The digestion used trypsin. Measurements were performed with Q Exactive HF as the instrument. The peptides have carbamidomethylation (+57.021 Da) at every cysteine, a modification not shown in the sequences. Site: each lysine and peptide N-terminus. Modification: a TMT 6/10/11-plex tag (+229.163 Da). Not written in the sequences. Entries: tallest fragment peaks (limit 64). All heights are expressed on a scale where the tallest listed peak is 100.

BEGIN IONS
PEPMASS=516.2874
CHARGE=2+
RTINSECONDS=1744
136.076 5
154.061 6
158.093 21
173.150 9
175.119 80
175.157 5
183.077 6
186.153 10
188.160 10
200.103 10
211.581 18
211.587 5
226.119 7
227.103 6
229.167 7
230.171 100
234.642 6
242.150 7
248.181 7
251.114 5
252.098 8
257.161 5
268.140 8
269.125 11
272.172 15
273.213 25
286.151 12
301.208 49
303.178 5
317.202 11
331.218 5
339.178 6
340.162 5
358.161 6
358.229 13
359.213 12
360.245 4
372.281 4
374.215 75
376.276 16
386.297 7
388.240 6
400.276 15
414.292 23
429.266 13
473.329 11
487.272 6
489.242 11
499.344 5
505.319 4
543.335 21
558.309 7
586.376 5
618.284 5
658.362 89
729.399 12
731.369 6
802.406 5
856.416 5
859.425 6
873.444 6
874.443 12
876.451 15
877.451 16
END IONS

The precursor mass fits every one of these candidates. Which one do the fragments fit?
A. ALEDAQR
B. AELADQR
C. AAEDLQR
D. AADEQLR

The answer is A. The number of matched b and y ions is 11 for A, 7 for B, 5 for C and 4 for D.

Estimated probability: 99%
Marked peaks: 175.119 (y1) | 303.178 (y2) | 374.215 (y3) | 489.242 (y4) | 618.284 (y5) | 731.369 (y6) | 301.208 (b1) | 414.292 (b2) | 543.335 (b3) | 658.362 (b4) | 729.399 (b5) | 158.093 (y1-NH3) | 286.151 (y2-NH3) | 273.213 (a1) | 386.297 (a2) | 200.103 (int. AQ) | 358.161 (int. LED) | 230.171 (intact tag)